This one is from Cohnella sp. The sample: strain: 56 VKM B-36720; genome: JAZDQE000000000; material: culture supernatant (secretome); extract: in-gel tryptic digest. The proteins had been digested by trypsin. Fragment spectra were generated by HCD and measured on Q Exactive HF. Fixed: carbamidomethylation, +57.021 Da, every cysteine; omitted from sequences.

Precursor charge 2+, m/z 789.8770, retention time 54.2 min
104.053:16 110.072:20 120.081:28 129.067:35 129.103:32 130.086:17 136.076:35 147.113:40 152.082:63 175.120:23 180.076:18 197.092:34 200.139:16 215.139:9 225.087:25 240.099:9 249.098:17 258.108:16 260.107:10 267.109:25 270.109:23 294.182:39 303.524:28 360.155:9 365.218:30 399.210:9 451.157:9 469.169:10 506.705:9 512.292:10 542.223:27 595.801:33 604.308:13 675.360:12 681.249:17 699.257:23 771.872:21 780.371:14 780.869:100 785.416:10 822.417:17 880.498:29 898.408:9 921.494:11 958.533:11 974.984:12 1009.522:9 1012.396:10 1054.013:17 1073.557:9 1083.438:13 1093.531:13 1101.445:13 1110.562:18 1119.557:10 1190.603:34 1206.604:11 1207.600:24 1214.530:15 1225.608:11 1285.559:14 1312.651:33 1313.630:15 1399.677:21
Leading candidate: [Acetyl]-HSSDTEPFSALAFK (0.75)
Observed mass: 1577.739 Da
Assigned peaks: {"imm H": 110.072, "imm F": 120.081, "y1-H2O": 129.103, "y1-NH3": 130.086, "y1": 147.113, "a1": 152.082, "b1": 180.076, "b2-H2O": 249.098, "b2": 267.109, "y2": 294.182, "y3": 365.218, "b4-H2O": 451.157, "b4": 469.169, "b9-H2O++": 506.705, "b10-H2O++": 542.223, "y11-H2O++": 604.308, "b6-H2O": 681.249, "b6": 699.257, "precursor-H2O++": 780.869, "y8": 880.498, "y9": 1009.522, "b9-H2O": 1012.396, "b10-H2O": 1083.438, "b10": 1101.445, "y10": 1110.562, "y11-H2O": 1207.600, "b11": 1214.530, "y11": 1225.608, "b12": 1285.559, "y12": 1312.651, "y13": 1399.677}